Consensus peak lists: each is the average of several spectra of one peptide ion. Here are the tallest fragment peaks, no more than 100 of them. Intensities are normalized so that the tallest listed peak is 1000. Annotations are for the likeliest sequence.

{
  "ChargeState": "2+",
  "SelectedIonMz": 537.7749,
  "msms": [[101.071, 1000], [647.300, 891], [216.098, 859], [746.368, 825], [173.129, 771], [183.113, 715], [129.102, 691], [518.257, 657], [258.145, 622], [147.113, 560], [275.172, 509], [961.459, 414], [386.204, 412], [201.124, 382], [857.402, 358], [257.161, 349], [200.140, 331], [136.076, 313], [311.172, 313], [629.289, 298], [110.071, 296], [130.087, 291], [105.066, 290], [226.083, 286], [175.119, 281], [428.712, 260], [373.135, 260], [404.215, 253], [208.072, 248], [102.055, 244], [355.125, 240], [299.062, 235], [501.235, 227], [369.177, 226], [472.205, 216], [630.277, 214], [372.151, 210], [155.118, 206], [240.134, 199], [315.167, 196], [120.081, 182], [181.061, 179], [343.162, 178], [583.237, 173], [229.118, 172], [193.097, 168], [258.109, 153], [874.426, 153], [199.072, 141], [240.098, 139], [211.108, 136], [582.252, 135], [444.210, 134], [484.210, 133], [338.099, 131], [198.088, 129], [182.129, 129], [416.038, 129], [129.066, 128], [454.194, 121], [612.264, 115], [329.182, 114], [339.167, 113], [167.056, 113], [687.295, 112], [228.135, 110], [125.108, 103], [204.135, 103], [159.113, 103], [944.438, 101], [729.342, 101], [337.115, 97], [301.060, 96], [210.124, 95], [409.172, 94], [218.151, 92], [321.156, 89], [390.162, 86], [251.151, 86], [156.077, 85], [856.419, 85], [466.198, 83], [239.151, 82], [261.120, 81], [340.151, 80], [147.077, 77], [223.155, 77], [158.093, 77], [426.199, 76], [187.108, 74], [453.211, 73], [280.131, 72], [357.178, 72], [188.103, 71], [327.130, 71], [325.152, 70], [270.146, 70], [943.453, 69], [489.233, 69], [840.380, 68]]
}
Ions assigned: Imm-Q at 101.071; y5 at 647.300; int(SQ) at 216.098; y6 at 746.368; a2 at 173.129; b2-H2O at 183.113; y1-H2O at 129.102; y4 at 518.257; y2-NH3 at 258.145; y1 at 147.113; y2 at 275.172; y8 at 961.459; y3-H2O at 386.204; b2 at 201.124; y7-NH3 at 857.402; y2-H2O at 257.161; int(QV-CO) at 200.140; b3-H2O at 311.172; y5-H2O at 629.289; y1-NH3 at 130.087; y7-H2O++ at 428.712; int(ENE) at 373.135; y3 at 404.215; Imm-E at 102.055; int(ENE-H2O) at 355.125; y4-NH3 at 501.235; int(VENE) at 472.205; y5-NH3 at 630.277; int(NEQ) at 372.151; int(SQV) at 315.167; int(VEN) at 343.162; int(VE) at 229.118; int(EQ) at 258.109; y7 at 874.426; int(EQ-H2O) at 240.098; int(VE-H2O) at 211.108; int(SQVE) at 444.210; int(SQ-H2O) at 198.088; b3 at 329.182; int(QVE-H2O) at 339.167; int(QV) at 228.135; y8-NH3 at 944.438; y6-NH3 at 729.342; y7-H2O at 856.419; int(QVE) at 357.178; int(SQ-CO) at 188.103; int(VEN-H2O) at 325.152; y8-H2O at 943.453
Peptide call: LSQVENEQK
Confidence in the match: 0.99
Modifications: none | Share of listed intensity explained: 69% | Backbone bonds with an ion: 8 of 8

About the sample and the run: Sample: Escherichia coli. Ion dissociation was performed by HCD.